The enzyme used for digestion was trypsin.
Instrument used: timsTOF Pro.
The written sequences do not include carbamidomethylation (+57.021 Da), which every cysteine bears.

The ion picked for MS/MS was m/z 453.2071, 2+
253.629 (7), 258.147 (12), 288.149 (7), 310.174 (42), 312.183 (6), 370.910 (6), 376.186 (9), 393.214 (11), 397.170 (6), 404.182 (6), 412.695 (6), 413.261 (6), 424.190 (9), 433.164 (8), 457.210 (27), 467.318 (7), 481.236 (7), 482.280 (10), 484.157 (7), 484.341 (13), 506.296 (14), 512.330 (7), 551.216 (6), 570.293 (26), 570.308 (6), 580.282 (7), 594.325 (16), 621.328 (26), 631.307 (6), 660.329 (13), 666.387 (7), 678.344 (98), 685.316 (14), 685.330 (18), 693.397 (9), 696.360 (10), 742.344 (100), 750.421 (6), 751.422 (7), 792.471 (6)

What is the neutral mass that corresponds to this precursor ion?
904.400 Da, where the mass equals 2 times (m/z − 1.00728).

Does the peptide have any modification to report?
Yes, the peptide is modified: oxidation on M5.

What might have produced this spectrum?
YGDLM[Oxidation]YK, probability 0.99

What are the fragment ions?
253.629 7 ?
258.147 12 ?
288.149 7 ?
310.174 42 y2
312.183 6 ?
370.910 6 ?
376.186 9 ?
393.214 11 y3-CH4SO
397.170 6 ?
404.182 6 ?
412.695 6 ?
413.261 6 ?
424.190 9 int(LM[Oxidation]Y)
433.164 8 ?
457.210 27 y3
467.318 7 ?
481.236 7 ?
482.280 10 ?
484.157 7 ?
484.341 13 ?
506.296 14 y4-CH4SO
512.330 7 ?
551.216 6 ?
570.293 26 y4
570.308 6 ?
580.282 7 ?
594.325 16 ?
621.328 26 ?
631.307 6 ?
660.329 13 ?
666.387 7 ?
678.344 98 y6-CH4SO
685.316 14 y5
685.330 18 ?
693.397 9 ?
696.360 10 ?
742.344 100 y6
750.421 6 ?
751.422 7 ?
792.471 6 ?